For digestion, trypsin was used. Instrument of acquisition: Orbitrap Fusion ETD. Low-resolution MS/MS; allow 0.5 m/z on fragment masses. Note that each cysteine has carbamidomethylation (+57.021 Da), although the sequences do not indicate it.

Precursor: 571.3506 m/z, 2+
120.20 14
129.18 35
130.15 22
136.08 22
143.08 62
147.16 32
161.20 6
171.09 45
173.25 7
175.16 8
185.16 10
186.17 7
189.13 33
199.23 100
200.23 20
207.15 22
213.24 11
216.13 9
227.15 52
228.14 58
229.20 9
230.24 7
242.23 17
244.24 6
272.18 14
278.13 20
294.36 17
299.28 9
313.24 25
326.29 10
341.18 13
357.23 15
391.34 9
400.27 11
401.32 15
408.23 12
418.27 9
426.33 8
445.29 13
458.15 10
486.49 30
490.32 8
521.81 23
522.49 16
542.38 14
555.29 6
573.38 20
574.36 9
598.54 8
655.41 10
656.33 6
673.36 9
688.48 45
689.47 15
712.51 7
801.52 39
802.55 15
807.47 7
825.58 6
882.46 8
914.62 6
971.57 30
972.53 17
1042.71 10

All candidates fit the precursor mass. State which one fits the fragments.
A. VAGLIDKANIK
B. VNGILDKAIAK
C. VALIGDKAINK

A = VAGLIDKANIK. Counting the matched b and y ions gives 16 for A, 3 for B and 9 for C.

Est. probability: 99%
Peak identities: a2 143.08, b3 228.14, b2 171.09, y6 688.48, y7 801.52, y1-H2O 129.18, y1 147.16, y9++ 486.49, y9 971.57, a4 313.24, y10++ 521.81, y5 573.38, y9 isotope 972.53, y2-H2O 242.23, y7++ 401.32, y3-NH3 357.23, y7 isotope 802.55, y6 isotope 689.47, y4 445.29, b4 341.18, y10 1042.71, y5 isotope 574.36, a5 426.33, b9 882.46, y5-H2O 555.29, y8 914.62